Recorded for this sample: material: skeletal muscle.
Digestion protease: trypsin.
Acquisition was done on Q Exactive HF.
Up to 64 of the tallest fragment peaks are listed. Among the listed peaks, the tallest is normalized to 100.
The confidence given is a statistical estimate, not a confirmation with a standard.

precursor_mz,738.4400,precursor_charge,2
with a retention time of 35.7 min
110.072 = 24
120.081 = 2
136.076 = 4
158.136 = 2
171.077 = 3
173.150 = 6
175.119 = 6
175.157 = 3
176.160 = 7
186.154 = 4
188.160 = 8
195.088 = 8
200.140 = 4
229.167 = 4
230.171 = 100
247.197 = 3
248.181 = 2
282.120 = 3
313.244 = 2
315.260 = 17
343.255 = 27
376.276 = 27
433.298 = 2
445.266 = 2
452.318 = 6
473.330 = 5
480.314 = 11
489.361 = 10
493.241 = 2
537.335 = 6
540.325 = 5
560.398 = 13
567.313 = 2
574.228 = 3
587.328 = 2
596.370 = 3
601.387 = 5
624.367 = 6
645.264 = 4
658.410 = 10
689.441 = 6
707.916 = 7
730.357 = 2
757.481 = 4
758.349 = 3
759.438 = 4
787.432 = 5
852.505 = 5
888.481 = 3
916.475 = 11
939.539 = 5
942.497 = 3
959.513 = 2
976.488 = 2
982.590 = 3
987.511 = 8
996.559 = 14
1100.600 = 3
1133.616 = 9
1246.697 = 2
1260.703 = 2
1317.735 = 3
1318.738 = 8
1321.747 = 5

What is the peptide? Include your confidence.
[+229.1629]-LHGSYEALK[+229.1629], probability 99%

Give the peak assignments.
Imm-H 110.07, Imm-Y 136.08, internal HG 195.09, cleaved tag 230.17, internal HGS 282.12, a1+ 315.26, b1+ 343.26, y1+ 376.28, a2+ 452.32, b2+ 480.31, y2+ 489.36, b3+ 537.34, y3+ 560.40, y8++ 567.31, a4+ 596.37, b4+ 624.37, y4+ 689.44, a5+ 759.44, b5+ 787.43, y5+ 852.51, a6+ 888.48, b6+ 916.48, y6+ 939.54, a7+ 959.51, b7+ 987.51, y7+ 996.56, b8+ 1100.60, y8+ 1133.62

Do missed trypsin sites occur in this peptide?
There are none.